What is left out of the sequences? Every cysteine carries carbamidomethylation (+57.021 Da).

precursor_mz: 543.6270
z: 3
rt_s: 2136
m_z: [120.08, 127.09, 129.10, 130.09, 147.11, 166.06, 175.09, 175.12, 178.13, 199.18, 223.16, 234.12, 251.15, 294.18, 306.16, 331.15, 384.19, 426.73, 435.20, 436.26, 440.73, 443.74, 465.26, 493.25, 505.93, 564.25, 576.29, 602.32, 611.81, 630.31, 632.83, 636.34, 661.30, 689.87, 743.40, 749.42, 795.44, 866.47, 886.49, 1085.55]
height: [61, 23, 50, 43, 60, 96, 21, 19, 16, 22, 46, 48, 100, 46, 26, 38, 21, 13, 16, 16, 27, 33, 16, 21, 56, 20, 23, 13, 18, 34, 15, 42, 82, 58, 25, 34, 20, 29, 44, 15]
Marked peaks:
251.15	b2
120.08	imm F
147.11	y1
689.87	y13^2+
505.93	y14^3+
129.10	y1-H2O
294.18	y2
223.16	a2
130.09	y1-NH3
636.34	y6
749.42	y7
443.74	y8^2+
440.73	b8^2+
743.40	b7
436.26	y4
632.83	b12^2+
Possible identities:
  IHGLNAHHIAEAAFK [confident]
Elemental formula: C74H113N23O19 | Calculated mass: 1627.8583 Da | Explained intensity: 50% | Bond coverage: 9 of 14 | Protein match: Imidazoleglycerol-phosphate dehydratase (hisB, A1B384) | Protein positions: 154-168 | Protein's organism: Paracoccus denitrificans
Apparently also in the isolation window: LLDREPAATPEEMR/3 at m/z 543.28, with y1 175.12, y2 306.16, y3 435.20, y4 564.25, y5 661.30, b7 795.44, b8 866.47

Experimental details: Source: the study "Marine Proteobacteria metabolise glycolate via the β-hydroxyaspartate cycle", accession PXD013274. Derived from Paracoccus denitrificans PD1222. Sample conditions: strain: PD1222; material: cells; time: mid-exponential phase; extract: SDS lysate, tryptic peptides (SP3). Cleaved with trypsin. Tandem mass spectra were obtained on Q Exactive.